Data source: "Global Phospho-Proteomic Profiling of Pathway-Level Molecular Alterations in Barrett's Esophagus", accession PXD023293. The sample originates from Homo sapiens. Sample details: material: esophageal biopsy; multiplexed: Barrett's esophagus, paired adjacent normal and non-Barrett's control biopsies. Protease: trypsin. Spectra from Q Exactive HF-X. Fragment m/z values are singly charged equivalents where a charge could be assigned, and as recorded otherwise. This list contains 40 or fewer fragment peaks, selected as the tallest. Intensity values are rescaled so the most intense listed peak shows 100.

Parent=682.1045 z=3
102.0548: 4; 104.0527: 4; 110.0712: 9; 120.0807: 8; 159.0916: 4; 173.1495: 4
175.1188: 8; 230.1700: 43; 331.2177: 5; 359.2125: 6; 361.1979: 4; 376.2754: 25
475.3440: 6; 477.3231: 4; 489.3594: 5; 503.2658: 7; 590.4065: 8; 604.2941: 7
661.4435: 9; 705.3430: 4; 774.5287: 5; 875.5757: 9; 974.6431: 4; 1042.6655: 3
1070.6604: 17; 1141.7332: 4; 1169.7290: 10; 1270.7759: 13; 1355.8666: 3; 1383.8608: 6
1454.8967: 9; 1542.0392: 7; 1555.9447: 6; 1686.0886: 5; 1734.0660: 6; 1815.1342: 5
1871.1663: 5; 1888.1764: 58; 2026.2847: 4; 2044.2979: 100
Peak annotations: 376.2754 -> y1; 489.3594 -> y2; 590.4065 -> y3; 661.4435 -> y4; 774.5287 -> y5; 875.5757 -> y6; 974.6431 -> y7; 1542.0392 -> y10; 1686.0886 -> y12; 359.2125 -> b1; 503.2658 -> b3; 1070.6604 -> b6; 1169.7290 -> b7; 1270.7759 -> b8; 1383.8608 -> b9; 1454.8967 -> b10; 1555.9447 -> b11; 331.2177 -> a1; 1042.6655 -> a6; 1141.7332 -> a7; 1355.8666 -> a9; 2044.2979 -> prec; 102.0548 -> E immonium; 230.1700 -> cleaved tag
Sequences that fit:
#1 (tmt)-EGSPIK(tmt)VTLATLK(tmt): confident
Elemental formula: C85[13C]12H169N18[15N]3O25; Precursor mass error: +0.2 ppm; Cleavages seen: 9 of 12; From protein: Nucleophosmin (NPM1, P06748); Residues: 68-80; Measured neutral mass: 2043.292 Da; Residues the ladder does not order: G2-S3, P4-K6